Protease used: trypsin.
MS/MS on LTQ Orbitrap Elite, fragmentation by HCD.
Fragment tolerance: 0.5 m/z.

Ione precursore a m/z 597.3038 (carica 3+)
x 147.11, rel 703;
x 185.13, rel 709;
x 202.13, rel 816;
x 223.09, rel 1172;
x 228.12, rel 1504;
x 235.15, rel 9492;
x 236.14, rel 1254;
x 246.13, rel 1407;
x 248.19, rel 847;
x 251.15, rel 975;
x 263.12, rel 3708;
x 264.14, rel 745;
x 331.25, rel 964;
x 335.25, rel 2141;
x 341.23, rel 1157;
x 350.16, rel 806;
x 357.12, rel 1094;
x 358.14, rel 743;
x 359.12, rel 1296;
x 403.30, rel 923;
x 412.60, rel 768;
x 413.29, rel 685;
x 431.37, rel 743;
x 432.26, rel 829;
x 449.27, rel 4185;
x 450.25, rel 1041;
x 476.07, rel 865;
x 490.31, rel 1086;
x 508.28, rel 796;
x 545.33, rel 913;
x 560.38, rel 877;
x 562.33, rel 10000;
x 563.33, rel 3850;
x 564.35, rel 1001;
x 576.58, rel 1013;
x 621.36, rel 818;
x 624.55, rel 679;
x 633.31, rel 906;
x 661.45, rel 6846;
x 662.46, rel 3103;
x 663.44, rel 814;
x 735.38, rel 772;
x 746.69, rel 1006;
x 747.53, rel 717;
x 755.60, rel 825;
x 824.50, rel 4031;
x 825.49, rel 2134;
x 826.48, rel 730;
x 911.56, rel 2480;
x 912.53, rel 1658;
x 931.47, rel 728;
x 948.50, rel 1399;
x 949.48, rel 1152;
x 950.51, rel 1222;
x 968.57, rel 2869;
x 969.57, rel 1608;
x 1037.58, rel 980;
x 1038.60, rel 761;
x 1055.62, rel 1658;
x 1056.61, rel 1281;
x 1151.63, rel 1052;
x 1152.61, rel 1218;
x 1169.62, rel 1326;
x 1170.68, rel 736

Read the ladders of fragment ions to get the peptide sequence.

The precursor at m/z 597.3038, charge 3+, has a neutral mass of 1788.890 Da.

y ions, from the C-terminus, starting at water plus a proton (19.018):
y1 147.11: +128.09 = K/Q
y2 248.19: +101.08 = T
y3 335.25: +87.06 = S
y4 449.27: +114.02 = N
y5 562.33: +113.06 = L/I
y6 661.45: +99.12 = V
y7 824.50: +163.05 = Y
y8 911.56: +87.06 = S
y9 968.57: +57.01 = G
y10 1055.62: +87.05 = S
y11 1169.62: +114.00 = N
Remainder from the last y ion to MH+: 620.28 = a gap, not read here

Here is the b series, read from the N-terminus and starting from a proton (1.007):
b2 263.12: +262.11 = possibly D + F, or D + M(+15.99), or M + M, or V + Y
b3 350.16: +87.04 = S
b5 508.28: +158.12 = possibly A + S, or G + T
b6 621.36: +113.08 = L/I
b7 735.38: +114.02 = N

So far the sequence reads <gap 262.11>S<gap 158.12>LNSGSYVLNST(K/Q), with masses in place of the unread parts. I and L are not distinguished.

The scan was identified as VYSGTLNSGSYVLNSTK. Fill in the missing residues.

Gap 262.11 -> VY (262.132)
Gap 158.12 -> GT (158.069)
Calculated mass 1788.889 Da; observed 1788.890 Da.

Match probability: 0.99
Assigned peaks: 147.11: y_1, 248.19: y_2, 335.25: y_3, 449.27: y_4, 562.33: y_5, 661.45: y_6, 331.25: y_6^2, 824.50: y_7, 911.56: y_8, 968.57: y_9, 1055.62: y_10, 1169.62: y_11, 263.12: b_2, 350.16: b_3, 508.28: b_5, 621.36: b_6, 735.38: b_7, 432.26: y_4-NH3, 545.33: y_5-NH3, 950.51: y_9-H2O, 1037.58: y_10-H2O, 1151.63: y_11-H2O, 1152.61: y_11-NH3, 755.60: y_15-H2O^2, 490.31: b_5-H2O, 948.50: b_10-H2O, 235.15: a_2, 450.25: y_4 M+1, 563.33: y_5 M+1, 662.46: y_6 M+1, 825.49: y_7 M+1, 912.53: y_8 M+1, 969.57: y_9 M+1, 1056.61: y_10 M+1, 1170.68: y_11 M+1